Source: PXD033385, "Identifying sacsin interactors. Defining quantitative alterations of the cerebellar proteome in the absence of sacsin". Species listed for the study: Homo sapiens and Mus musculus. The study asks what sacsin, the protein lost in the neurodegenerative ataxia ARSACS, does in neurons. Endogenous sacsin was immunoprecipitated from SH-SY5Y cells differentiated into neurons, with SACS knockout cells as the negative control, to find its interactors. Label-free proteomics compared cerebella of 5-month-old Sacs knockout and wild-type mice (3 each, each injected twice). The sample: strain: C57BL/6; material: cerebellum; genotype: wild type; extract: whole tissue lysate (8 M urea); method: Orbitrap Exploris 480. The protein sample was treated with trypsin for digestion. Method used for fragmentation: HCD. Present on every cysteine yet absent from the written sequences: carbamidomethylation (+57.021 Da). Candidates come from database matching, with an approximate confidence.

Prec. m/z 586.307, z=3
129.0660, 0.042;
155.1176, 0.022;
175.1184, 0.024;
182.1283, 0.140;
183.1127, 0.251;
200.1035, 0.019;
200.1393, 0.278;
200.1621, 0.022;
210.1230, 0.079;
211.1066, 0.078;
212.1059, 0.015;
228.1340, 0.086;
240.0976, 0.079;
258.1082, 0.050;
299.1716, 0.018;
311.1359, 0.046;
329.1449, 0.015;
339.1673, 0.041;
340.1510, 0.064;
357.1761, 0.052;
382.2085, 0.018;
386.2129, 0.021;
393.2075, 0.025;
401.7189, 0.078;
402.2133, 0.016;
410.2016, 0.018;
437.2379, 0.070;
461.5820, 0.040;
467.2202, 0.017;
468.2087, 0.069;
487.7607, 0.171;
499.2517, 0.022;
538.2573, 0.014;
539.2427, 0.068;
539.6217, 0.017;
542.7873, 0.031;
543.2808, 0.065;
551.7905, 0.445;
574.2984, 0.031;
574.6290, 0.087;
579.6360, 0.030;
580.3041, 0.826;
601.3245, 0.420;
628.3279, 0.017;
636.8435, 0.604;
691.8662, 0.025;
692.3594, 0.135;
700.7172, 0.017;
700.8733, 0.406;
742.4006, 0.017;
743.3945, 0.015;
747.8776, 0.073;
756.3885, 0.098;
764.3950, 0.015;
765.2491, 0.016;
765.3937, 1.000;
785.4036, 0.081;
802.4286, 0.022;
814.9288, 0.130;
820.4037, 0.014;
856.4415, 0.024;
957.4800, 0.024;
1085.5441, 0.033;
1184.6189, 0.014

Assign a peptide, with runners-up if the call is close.
- QVEQAVQTAPYRGGPR, secure, 99%

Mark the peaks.
175.1184 [y1], 386.2129 [y4], 802.4286 [y7], 401.7189 [y7++], 437.2379 [y8++], 487.7607 [y9++], 551.7905 [y10++], 601.3245 [y11++], 636.8435 [y12++], 700.8733 [y13++], 765.3937 [y14++], 814.9288 [y15++], 228.1340 [b2], 357.1761 [b3], 785.4036 [y7-NH3], 393.2075 [y7-NH3++], 856.4415 [y8-NH3], 957.4800 [y9-NH3], 1085.5441 [y10-NH3], 542.7873 [y10-H2O++], 543.2808 [y10-NH3++], 1184.6189 [y11-NH3], 628.3279 [y12-NH3++], 691.8662 [y13-H2O++], 692.3594 [y13-NH3++], 756.3885 [y14-H2O++], 210.1230 [b2-H2O], 211.1066 [b2-NH3], 339.1673 [b3-H2O], 340.1510 [b3-NH3], 467.2202 [b4-H2O], 468.2087 [b4-NH3], 538.2573 [b5-H2O], 539.2427 [b5-NH3], 200.1393 [a2], 580.3041 [p-H2O+++], 200.1035 [int. QA], 240.0976 [int. EQ-H2O], 258.1082 [int. EQ], 299.1716 [int. QAV], 311.1359 [int. EQA-H2O], 329.1449 [int. EQA]

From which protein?
Protein bassoon (Bsn, O88737, Mus musculus), residues 1781 to 1796.

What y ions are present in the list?
y1, y4, y7, y8, y9, y10, y11, y12, y13, y14 and y15.

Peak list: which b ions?
b2 and b3.

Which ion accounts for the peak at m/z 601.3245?
The peak at m/z 601.3245 is assigned to y11++, which represents the last 11 residues (VQTAPYRGGPR), charge 2+.